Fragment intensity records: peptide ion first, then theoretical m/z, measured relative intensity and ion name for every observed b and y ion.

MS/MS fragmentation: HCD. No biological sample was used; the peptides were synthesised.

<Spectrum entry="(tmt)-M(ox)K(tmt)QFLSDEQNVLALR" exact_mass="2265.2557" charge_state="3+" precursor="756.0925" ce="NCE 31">
<MZ>175.119 288.203 359.240 367.735 377.206 431.765 472.324 505.299 561.841 571.393 605.357 662.870 685.436 727.392 791.421 813.494 848.442 897.977 942.537 945.536 954.519 990.037 1046.579 1057.564 1144.596 1257.680 1404.748 1532.807</MZ>
<rel>0.69 0.10 0.16 0.10 0.07 0.22 0.25 0.53 0.68 0.12 0.19 0.76 0.26 0.24 0.28 0.37 0.59 0.46 1.00 0.54 0.22 0.24 0.15 0.53 0.91 0.41 0.22 0.10</rel>
<assignment>"y1" "y2" "y3" "b2^2+" "b1" "b3^2+" "y4" "b4^2+" "b5^2+" "y5" "b6^2+" "b7^2+" "y6" "b8^2+" "b9^2+" "y7" "b10^2+" "b11^2+" "y8" "y14^2+" "b12^2+" "b13^2+" "b14^2+" "y9" "y10" "y11" "y12" "y13"</assignment>
</Spectrum>

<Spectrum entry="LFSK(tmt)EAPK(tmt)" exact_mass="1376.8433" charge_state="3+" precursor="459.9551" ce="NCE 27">
<MZ>237.168 261.160 348.192 353.228 376.276 417.750 453.268 473.328 515.837 544.366 559.353 632.887 673.408 705.450 905.529</MZ>
<rel>0.10 0.08 0.01 0.02 0.06 0.02 0.04 1.00 0.05 0.07 0.35 0.05 0.04 0.01 0.02</rel>
<assignment>"y2^2+" "b2" "b3" "b4^2+" "y1" "b5^2+" "b6^2+" "y2" "y5^2+" "y3" "y6^2+" "y7^2+" "y4" "b4" "b6"</assignment>
</Spectrum>

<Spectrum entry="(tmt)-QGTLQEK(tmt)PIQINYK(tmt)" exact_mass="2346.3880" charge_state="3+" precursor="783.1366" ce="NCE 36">
<MZ>358.229 376.276 415.250 516.298 539.339 552.834 622.374 629.382 653.382 670.901 727.443 731.463 757.441 766.466 791.472 795.985 848.014 860.014 886.483 894.525 905.035 916.556 967.080 986.567 995.591 1007.609 1104.661 1243.741 1453.878 1461.919 1581.937 1590.962 1695.021</MZ>
<rel>0.35 0.35 0.10 0.19 0.27 0.03 1.00 0.17 0.53 0.13 0.35 0.33 0.21 0.37 0.50 0.10 0.16 0.12 0.40 0.36 0.21 0.08 0.04 0.11 0.35 0.09 0.79 0.12 0.03 0.03 0.02 0.01 0.01</rel>
<assignment>"b1" "y1" "b2" "b3" "y2" "y7^2+" "b7^2+" "b4" "y3" "b8^2+" "b9^2+" "y8^2+" "b5" "y4" "b10^2+" "y9^2+" "b11^2+" "y10^2+" "b6" "y5" "b12^2+" "y11^2+" "y12^2+" "b13^2+" "y13^2+" "y6" "y7" "b7" "b9" "y8" "b10" "y9" "b11"</assignment>
</Spectrum>

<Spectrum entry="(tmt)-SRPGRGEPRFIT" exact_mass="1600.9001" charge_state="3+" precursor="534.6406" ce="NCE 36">
<MZ>120.066 237.155 314.192 317.202 392.243 420.754 473.303 485.275 488.272 565.309 633.372 819.436</MZ>
<rel>0.14 0.09 0.09 0.05 0.18 0.14 0.09 1.00 0.09 0.23 0.82 0.14</rel>
<assignment>"y1" "b2^2+" "b4^2+" "b1" "b5^2+" "b6^2+" "b2" "b7^2+" "y8^2+" "y10^2+" "y5" "y7"</assignment>
</Spectrum>

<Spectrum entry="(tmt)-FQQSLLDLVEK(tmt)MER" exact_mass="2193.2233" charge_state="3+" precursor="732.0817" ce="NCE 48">
<MZ>175.119 304.162 377.239 396.734 435.202 505.297 510.789 567.331 624.845 633.356 720.388 781.445 792.460 833.472 880.522 921.503 946.556 1020.571 1061.583 1133.655 1174.667 1248.682 1273.735 1361.766 1474.850 1561.882</MZ>
<rel>1.00 0.12 0.90 0.15 0.14 0.71 0.03 0.25 0.02 0.46 0.51 0.02 0.11 0.18 0.01 0.07 0.06 0.07 0.28 0.12 0.03 0.07 0.01 0.04 0.01 0.01</rel>
<assignment>"y1" "y2" "b1" "y4^2+" "y3" "b2" "y6^2+" "y7^2+" "y8^2+" "b3" "b4" "y11^2+" "y4" "b5" "b11^2+" "y5" "b6" "y6" "b7" "y7" "b8" "y8" "b9" "y9" "y10" "y11"</assignment>
</Spectrum>

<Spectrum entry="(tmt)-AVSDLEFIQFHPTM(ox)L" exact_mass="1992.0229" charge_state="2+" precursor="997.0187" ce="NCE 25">
<MZ>279.137 301.207 380.185 400.276 477.238 487.308 602.335 614.297 715.419 758.904 761.365 807.430 844.461 857.954 889.424 931.471 991.530 1002.508 1104.614 1149.576 1232.672 1379.741 1391.703 1516.800</MZ>
<rel>0.10 0.12 0.06 0.11 1.00 0.05 0.27 0.23 0.07 0.72 0.10 0.09 0.22 0.28 0.11 0.27 0.31 0.06 0.26 0.05 0.24 0.38 0.11 0.45</rel>
<assignment>"y2" "b1" "y3" "b2" "y4" "b3" "b4" "y5" "b5" "b11^2+" "y6" "b12^2+" "b6" "b13^2+" "y7" "b14^2+" "b7" "y8" "b8" "y9" "b9" "b10" "y11" "b11"</assignment>
</Spectrum>

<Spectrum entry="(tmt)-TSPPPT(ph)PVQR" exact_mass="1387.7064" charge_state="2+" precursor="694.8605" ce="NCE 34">
<MZ>175.119 303.178 331.218 418.250 499.299 515.303 971.471</MZ>
<rel>0.14 0.07 0.18 0.42 1.00 0.03 0.04</rel>
<assignment>"y1" "y2" "b1" "b2" "y4" "b3" "y8"</assignment>
</Spectrum>

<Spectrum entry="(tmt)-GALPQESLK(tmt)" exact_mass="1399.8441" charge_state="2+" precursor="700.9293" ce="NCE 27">
<MZ>358.229 376.276 471.313 576.392 930.546</MZ>
<rel>0.36 0.27 1.00 0.18 0.45</rel>
<assignment>"b2" "y1" "b3" "y3" "y6"</assignment>
</Spectrum>